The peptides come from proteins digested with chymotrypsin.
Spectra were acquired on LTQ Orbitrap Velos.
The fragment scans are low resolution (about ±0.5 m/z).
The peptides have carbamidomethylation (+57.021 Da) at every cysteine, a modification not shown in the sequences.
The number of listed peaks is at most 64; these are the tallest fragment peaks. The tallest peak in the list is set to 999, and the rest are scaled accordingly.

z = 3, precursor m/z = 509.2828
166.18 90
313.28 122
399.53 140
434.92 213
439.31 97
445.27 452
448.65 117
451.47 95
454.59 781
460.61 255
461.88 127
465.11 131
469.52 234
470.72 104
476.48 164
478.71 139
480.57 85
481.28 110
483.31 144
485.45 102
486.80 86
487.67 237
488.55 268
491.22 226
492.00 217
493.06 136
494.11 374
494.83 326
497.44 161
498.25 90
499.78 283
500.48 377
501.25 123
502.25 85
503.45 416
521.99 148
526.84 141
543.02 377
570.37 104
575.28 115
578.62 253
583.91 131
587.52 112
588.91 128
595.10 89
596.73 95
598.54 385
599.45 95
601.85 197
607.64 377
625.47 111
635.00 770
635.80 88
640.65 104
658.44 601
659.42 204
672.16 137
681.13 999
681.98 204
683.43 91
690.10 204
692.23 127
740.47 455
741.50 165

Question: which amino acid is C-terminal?
Phenylalanine, i.e. F.

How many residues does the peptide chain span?
13 residues in total.

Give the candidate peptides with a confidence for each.
TRLESAKGLKEFF
Chance of being right: 99%
Competing matches: -

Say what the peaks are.
* 166.18 = y1
* 313.28 = y2
* 434.92 = y7++
* 454.59 = b12+++
* 500.48 = b4
* 503.45 = parent-H2O+++
* 543.02 = b10++
* 570.37 = y4
* 578.62 = y10++
* 587.52 = b5
* 598.54 = b11-H2O++
* 607.64 = b11++
* 635.00 = y11++
* 658.44 = b6
* 659.42 = b6 iso1
* 681.13 = b12++
* 683.43 = y5
* 740.47 = y6
* 741.50 = y6 iso1

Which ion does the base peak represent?
mz=681.13; ion=b12++; description=the first 12 residues (TRLESAKGLKEF), charge 2+

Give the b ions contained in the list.
b4, b5, b6, b10, b11 and b12.

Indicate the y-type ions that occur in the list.
y1, y2, y4, y5, y6, y7, y10 and y11.

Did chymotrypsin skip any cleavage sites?
Missed sites: 3, after L3, L9 and F12.